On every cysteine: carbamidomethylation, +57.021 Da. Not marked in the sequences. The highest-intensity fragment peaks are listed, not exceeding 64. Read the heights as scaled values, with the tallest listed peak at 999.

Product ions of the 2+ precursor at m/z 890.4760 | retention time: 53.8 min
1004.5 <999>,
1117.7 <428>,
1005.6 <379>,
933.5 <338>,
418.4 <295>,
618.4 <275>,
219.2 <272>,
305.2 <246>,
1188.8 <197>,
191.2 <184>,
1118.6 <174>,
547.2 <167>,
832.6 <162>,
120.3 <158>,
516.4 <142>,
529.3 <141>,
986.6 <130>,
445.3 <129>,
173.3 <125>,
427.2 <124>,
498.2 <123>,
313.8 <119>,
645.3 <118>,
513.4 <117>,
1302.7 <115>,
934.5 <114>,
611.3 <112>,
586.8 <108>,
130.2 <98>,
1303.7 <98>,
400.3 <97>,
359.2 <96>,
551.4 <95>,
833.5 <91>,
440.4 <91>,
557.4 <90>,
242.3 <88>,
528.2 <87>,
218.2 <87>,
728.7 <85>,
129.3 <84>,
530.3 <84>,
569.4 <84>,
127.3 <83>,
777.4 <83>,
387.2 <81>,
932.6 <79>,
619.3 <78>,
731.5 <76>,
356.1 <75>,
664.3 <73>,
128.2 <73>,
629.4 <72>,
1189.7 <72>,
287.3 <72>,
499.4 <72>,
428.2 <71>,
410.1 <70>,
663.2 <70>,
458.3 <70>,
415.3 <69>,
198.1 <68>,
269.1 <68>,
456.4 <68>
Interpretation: FATGTNAIATTLAELSAK
P(correct): 0.99
Alternatives: none close
Chemical formula: C78H130N20O27
Bonds covered: 13 of 17
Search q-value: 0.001
Observed mass: 1778.937 Da
Order not fixed by the main ion series: F1-A2, T3-T5, A17-K18
Fragment ions: 130.2 y1-NH3, 191.2 a2, 218.2 y2, 219.2 b2, 287.3 y3-H2O, 305.2 y3, 359.2 b4-H2O, 400.3 y4-H2O, 418.4 y4, 458.3 y9-H2O(2+), 529.3 y5-H2O, 547.2 y5, 618.4 y6, 619.3 y6 M+1, 645.3 b7-H2O, 663.2 b7, 731.5 y7, 832.6 y8, 833.5 y8 M+1, 933.5 y9, 934.5 y9 M+1, 986.6 y10-H2O, 1004.5 y10, 1005.6 y10 M+1, 1117.7 y11, 1118.6 y11 M+1, 1188.8 y12, 1189.7 y12 M+1, 1302.7 y13, 1303.7 y13 M+1

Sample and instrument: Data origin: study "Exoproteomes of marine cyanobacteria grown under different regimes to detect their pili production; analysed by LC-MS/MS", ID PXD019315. Origin (species): Synechococcus sp. Sample conditions: strain: WH7803; genotype: wild type; medium: ASW medium. The digest was prepared with trypsin. Fragmentation by HCD; spectra measured on Orbitrap Fusion. MS2 resolution: low (0.5 m/z tolerance).